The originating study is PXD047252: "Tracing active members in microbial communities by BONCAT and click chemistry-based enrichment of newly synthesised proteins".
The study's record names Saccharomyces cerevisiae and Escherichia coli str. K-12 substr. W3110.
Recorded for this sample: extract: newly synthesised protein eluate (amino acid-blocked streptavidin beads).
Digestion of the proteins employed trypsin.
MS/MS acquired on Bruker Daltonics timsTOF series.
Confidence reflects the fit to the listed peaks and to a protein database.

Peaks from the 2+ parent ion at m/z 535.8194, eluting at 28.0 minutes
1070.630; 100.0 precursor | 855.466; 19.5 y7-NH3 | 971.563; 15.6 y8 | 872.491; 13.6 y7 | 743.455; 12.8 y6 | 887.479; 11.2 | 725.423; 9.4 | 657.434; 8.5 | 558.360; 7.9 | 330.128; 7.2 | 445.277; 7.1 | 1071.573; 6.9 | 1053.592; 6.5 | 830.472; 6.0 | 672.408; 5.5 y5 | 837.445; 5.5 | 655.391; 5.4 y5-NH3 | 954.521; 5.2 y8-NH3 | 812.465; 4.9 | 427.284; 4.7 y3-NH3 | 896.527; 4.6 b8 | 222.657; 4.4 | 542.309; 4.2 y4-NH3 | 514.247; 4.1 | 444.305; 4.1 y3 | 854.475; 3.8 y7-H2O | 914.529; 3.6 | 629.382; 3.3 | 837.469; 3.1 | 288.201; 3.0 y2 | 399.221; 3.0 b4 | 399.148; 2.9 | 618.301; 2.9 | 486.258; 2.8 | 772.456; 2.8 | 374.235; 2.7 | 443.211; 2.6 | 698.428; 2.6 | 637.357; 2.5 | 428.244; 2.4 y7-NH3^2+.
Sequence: VVEAIDRLR
ID confidence: 99%
Other candidates: none in contention
Theoretical neutral mass: 1069.6244 Da
Precursor mass error: -0.1 ppm
Matched intensity: 63%
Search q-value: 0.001
From protein: ATP-dependent 6-phosphofructokinase isozyme 1 (pfkA, P0A797)
Position in protein: 147-155
Peptide ends: one end was not made by the enzyme